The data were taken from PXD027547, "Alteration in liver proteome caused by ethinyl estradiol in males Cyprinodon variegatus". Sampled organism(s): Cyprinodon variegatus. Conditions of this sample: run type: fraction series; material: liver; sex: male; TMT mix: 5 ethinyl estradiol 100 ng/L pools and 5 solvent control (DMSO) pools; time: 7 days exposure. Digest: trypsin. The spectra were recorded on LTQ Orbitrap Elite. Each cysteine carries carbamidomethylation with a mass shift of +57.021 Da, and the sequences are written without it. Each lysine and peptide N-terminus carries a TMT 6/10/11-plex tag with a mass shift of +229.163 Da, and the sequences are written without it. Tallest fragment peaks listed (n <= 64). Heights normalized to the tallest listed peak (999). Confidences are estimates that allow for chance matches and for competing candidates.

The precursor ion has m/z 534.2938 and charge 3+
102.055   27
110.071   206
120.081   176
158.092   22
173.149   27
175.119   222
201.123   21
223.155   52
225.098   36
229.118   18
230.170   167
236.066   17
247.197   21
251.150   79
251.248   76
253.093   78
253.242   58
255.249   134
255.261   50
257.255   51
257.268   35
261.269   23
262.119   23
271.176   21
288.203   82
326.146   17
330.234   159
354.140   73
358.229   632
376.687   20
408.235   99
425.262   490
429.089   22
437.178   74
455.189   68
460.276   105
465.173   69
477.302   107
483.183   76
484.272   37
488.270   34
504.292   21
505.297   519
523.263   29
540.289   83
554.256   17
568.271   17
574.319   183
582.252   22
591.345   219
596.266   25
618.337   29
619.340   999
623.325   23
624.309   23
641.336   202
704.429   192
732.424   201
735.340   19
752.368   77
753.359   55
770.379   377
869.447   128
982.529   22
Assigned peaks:
102.055,E immonium
110.071,H immonium
120.081,F immonium
158.092,y(1)-NH3
175.119,y(1)
201.123,internal VE-CO
223.155,internal HL-CO
225.098,internal DH-CO
229.118,internal VE
230.170,cleaved tag
251.150,internal HL
253.093,internal DH
262.119,internal FN
271.176,y(2)-NH3
288.203,y(2)
330.234,a(1)
354.140,internal TDH
358.229,b(1)
376.687,y(6)-H2O(2+)
408.235,y(3)-NH3
425.262,y(3)
477.302,a(2)
483.183,internal ETDH
488.270,b(2)-NH3
505.297,b(2)
523.263,y(4)-NH3
540.289,y(4)
591.345,a(3)
619.340,b(3)
623.325,y(5)-H2O
624.309,y(5)-NH3
641.336,y(5)
704.429,a(4)
732.424,b(4)
752.368,y(6)-H2O
753.359,y(6)-NH3
770.379,y(6)
869.447,y(7)
982.529,y(8)
Peptide call: QFNLVETDHLR
Posterior probability: 99%
Mods: only the fixed ones
Theoretical neutral mass: 1599.8572 Da
Mass error: +1.5 ppm
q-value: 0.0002
Measured neutral mass: 1599.860 Da
Stretches of unproven order: none